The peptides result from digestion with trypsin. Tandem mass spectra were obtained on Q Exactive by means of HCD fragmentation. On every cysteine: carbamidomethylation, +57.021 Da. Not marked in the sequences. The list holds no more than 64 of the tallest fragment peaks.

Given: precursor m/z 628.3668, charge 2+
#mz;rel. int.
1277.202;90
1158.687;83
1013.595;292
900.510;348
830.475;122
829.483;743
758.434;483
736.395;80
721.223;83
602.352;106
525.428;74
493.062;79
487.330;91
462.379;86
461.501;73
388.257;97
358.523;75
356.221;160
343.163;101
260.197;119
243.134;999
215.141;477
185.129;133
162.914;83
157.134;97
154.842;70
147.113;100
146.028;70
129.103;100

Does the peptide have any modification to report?
None.

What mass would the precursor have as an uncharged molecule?
1254.719 Da. Working: subtract the proton mass 1.00728 from the m/z, then multiply by 2.

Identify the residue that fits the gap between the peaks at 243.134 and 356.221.
The peaks are 113.087 apart, matching leucine or isoleucine (L/I) with residue mass 113.084.

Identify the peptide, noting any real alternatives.
LELAAGVDVQIK
How sure: 99%

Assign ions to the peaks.
129.103 [y1-H2O] | 147.113 [y1] | 157.134 [internal LA-CO] | 185.129 [internal LA] | 215.141 [a2] | 243.134 [b2] | 260.197 [y2] | 343.163 [internal DVQ] | 356.221 [b3] | 388.257 [y3] | 487.330 [y4] | 602.352 [y5] | 758.434 [y7] | 829.483 [y8] | 900.510 [y9] | 1013.595 [y10]

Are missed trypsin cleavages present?
Count: 0.

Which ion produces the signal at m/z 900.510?
Ion y9 is the peak at m/z 900.510: the last 9 residues (AAGVDVQIK), charge 1+.

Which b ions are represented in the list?
b2 and b3.

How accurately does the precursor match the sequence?
Theoretical m/z 628.3665; mass error +0.6 ppm.